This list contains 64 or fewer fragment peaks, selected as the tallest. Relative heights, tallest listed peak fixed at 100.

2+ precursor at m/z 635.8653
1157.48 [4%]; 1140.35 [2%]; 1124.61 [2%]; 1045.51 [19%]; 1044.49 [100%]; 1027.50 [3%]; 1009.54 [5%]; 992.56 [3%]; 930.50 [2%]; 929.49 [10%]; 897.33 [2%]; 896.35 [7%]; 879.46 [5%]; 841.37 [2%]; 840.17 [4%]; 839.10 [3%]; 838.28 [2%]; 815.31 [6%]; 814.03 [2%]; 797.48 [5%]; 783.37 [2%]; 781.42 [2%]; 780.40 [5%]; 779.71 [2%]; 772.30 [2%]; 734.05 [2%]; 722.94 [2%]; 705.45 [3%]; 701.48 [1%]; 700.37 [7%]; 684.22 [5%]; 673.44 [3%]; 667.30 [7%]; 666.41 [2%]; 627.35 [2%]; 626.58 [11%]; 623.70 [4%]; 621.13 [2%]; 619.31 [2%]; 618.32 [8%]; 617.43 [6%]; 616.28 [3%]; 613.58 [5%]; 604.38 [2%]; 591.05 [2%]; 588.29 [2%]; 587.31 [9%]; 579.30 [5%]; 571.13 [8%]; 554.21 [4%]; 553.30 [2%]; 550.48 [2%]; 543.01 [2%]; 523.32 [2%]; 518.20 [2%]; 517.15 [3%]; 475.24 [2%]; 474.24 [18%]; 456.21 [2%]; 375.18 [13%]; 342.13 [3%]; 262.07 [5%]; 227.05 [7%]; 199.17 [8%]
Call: LIDNDLIVLDK [99%]
Theoretical neutral mass: 1269.7180 Da; Intensity explained: 75%; Backbone bonds with an ion: 9 of 10; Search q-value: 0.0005; Stretches of unproven order: N4-D5
Labelled peaks: y2 = 262.07; y3 = 375.18; y4 = 474.24; y5 = 587.31; y6 = 700.37; y8 = 929.49; y9 = 1044.49; y10++ = 579.30; b2 = 227.05; b3 = 342.13; b5 = 571.13; b6 = 684.22; b8 = 896.35; b9 = 1009.54; b10 = 1124.61; y9-NH3 = 1027.50; b5-H2O = 553.30; b5-NH3 = 554.21; b6-H2O = 666.41; b6-NH3 = 667.30; b7-NH3 = 780.40; b8-NH3 = 879.46; b9-NH3 = 992.56; a2 = 199.17; precursor-H2O++ = 626.58; y4 isotope = 475.24; y5 isotope = 588.29; y6 isotope = 701.48; b7-NH3 isotope = 781.42; b8 isotope = 897.33; y8 isotope = 930.50; y9 isotope = 1045.51

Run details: Cleaved with trypsin. MS instrument: LTQ Orbitrap Velos | fragmentation: CID. Low-resolution MS/MS; allow 0.5 m/z on fragment masses.